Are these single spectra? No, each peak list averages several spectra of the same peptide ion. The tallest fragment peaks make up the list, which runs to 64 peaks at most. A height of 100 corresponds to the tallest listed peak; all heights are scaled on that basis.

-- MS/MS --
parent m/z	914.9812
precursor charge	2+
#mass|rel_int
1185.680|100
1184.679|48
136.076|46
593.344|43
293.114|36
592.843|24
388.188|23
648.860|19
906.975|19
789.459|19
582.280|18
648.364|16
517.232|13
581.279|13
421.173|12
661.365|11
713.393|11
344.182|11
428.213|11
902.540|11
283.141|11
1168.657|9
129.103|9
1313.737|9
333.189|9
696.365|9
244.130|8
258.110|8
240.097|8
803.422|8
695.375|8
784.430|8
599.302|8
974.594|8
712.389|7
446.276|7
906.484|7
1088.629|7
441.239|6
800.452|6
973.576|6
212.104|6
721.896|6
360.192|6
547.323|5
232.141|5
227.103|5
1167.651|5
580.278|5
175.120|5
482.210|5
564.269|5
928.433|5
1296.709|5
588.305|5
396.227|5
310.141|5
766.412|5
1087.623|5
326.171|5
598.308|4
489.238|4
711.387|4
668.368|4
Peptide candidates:
1. E(pyro)IYEQPNAIKNTLTGR - 99%
Modifications: cyclisation to pyroglutamate on E1; Chemical formula: C80H129N23O26; Calculated mass: 1827.9479 Da; Matched intensity: 41%; Backbone bonds with an ion: 13 of 15; Species: Escherichia coli; Order taken from the database: E1-Y3
Matched peaks:
ion	m/z
imm. Y	136.076
y1	175.120
y2	232.141
internal PNA	283.141
y3	333.189
a3	360.192
b3	388.188
internal PNAI	396.227
internal YEQ	421.173
y4	446.276
a4	489.238
b4	517.232
y5	547.323
y11^2	592.843
y12-17^2	648.364
y12-17^2 iso1	648.860
y6	661.365
y13-18^2	712.389
y7	789.459
y8	902.540
y9	973.576
y10	1087.623
y11-17	1167.651
y11	1184.679

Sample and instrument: In terms of species, the sample is from Escherichia coli. The spectra were recorded with HCD fragmentation.